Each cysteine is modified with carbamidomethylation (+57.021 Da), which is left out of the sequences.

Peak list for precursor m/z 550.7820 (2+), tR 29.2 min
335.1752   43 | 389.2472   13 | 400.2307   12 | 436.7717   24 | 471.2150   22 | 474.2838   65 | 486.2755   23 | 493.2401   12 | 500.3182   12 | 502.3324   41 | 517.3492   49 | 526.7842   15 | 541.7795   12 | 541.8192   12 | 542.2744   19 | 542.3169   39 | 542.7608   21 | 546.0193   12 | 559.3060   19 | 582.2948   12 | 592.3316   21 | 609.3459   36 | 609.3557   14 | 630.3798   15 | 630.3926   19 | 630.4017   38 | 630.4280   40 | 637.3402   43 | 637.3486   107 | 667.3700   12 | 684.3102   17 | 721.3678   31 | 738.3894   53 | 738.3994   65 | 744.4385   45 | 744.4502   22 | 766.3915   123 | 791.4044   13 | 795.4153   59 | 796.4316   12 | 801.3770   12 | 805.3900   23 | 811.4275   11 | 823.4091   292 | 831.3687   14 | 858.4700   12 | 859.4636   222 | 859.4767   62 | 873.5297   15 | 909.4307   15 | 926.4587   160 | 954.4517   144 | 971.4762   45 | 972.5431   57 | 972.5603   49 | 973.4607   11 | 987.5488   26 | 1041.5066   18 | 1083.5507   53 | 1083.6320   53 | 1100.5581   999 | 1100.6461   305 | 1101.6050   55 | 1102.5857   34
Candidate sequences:
* RIFGYEGMK: 0.99
Mods: none
Error: +0.9 ppm
Matched intensity: 55%
Backbone bonds with an ion: 7 of 8
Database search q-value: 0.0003
Explained peaks: {"335.18": "y3", "400.23": "b3-NH3", "474.28": "b4", "541.78": "precursor-H2O++", "542.27": "precursor-NH3++", "609.36": "a5", "637.35": "b5", "684.31": "y6", "738.40": "a6", "766.39": "b6", "795.42": "a7", "805.39": "b7-H2O", "823.41": "b7", "831.37": "y7", "926.46": "y8-H2O", "954.45": "b8", "1100.56": "precursor"}

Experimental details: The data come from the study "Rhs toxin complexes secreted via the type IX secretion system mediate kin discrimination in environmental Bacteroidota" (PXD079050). This sample is of Chryseobacterium nematophagum origin. Sample conditions: material: culture supernatant (secreted proteins); genotype: wild type; time: overnight culture; extract: TCA precipitation. The proteins were cleaved with trypsin. Spectrometer: timsTOF HT.